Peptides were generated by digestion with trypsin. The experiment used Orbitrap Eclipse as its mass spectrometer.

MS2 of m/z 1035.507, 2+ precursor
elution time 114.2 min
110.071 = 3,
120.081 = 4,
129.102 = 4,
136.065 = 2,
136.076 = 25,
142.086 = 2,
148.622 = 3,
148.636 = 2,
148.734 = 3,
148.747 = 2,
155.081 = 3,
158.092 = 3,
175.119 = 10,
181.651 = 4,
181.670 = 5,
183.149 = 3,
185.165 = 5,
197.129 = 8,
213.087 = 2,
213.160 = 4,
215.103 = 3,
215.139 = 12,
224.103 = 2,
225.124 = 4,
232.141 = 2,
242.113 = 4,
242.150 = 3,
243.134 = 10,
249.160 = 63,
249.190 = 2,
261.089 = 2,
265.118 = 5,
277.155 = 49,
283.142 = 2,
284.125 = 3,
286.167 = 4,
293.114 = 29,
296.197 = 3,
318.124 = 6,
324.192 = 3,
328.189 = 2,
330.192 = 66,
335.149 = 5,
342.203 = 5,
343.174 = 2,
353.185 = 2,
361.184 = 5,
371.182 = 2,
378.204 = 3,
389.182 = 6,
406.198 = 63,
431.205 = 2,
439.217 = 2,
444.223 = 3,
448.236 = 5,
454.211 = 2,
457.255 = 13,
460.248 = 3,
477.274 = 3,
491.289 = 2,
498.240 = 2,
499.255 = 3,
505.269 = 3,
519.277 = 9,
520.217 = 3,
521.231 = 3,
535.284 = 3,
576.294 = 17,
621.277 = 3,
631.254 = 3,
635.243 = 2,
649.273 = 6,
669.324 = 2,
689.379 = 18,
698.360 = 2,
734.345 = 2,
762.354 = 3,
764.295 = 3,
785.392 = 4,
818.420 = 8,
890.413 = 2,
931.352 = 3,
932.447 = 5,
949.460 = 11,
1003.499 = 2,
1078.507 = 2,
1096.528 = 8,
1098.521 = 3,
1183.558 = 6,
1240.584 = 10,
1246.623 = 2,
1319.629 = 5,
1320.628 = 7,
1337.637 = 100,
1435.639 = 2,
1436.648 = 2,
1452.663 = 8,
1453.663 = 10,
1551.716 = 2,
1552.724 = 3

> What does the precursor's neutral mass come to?
2068.999 Da, the result of (m/z minus 1.00728) times 2.

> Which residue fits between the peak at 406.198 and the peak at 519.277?
Peak-to-peak difference 113.079; matches leucine or isoleucine (L/I), residue mass 113.084.

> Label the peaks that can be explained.
120.081  imm(F)
136.076  imm(Y)
155.081  PG internal
158.092  y1-NH3
175.119  y1
185.165  LV-CO internal
213.087  DP internal
213.160  LV internal
215.103  VD internal
215.139  EL-CO internal
224.103  PGS-H2O internal
225.124  EL-H2O internal
242.113  PGS internal
242.150  IGA internal
243.134  EL internal
249.160  a2
261.089  ME internal
265.118  YE-CO internal
277.155  b2
293.114  YE internal
318.124  y2-NH3
324.192  ELV-H2O internal
328.189  LVD internal
335.149  y2
342.203  ELV internal
378.204  a3
389.182  PGSF internal
406.198  b3
431.205  y3-NH3
448.236  y3
491.289  a4
505.269  YELV internal
519.277  b4
576.294  y5
669.324  y12²⁺
689.379  y6
818.420  y7
949.460  y8
1096.528  y9
1183.558  y10
1240.584  y11
1319.629  y12-H2O
1320.628  y12-H2O 13C
1337.637  y12
1435.639  y13-NH3
1436.648  y13-NH3 13C
1452.663  y13
1453.663  y13 13C

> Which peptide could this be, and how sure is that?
{"IYELVDPGSFMEIGALC(+57.02)R": "99%"}

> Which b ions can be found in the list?
b2, b3 and b4.

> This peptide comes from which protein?
Biotin-dependent long chain acyl-coenzyme A carboxylase beta4 subunit (accD4, O53578), residues 49 to 66.